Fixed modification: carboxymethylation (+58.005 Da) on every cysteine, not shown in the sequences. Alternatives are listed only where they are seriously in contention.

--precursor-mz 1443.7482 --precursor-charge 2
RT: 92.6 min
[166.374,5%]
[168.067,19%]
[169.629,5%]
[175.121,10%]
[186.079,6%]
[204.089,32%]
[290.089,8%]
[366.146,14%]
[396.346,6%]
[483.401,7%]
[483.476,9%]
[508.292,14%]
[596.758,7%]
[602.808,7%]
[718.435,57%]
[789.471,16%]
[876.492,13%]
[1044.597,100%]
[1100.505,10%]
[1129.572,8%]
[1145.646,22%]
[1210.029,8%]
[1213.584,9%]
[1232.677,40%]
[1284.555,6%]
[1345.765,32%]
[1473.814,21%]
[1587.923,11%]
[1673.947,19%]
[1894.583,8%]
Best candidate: AEVVDQQDNTLSLQLSTPASAPIGLYR
Reliability: 90%
PTMs: none; Formula: C125H204N34O44; Calculated monoisotopic mass: 2885.4771 Da; Mass error: +1.7 ppm; Intensity explained: 69%; Cleavages seen: 12 of 26; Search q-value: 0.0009; Neutral mass: 2885.482 Da
Labelled peaks:
y1	175.121
y4	508.292
y6	718.435
y7	789.471
y8	876.492
y10	1044.597
b10	1100.505
y11	1145.646
b11	1213.584
y12	1232.677
y13	1345.765
y14	1473.814
y16	1673.947

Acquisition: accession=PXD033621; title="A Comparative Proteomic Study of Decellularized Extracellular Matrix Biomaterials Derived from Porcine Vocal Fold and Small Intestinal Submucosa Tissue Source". Taxon: Sus scrofa. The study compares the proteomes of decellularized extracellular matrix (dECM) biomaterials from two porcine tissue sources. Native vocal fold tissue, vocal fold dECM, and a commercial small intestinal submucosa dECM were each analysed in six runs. Experimental condition: material: small intestinal submucosa; treatment: decellularized (commercial). Peptides were produced with trypsin as the protease. Data acquired on Orbitrap Fusion.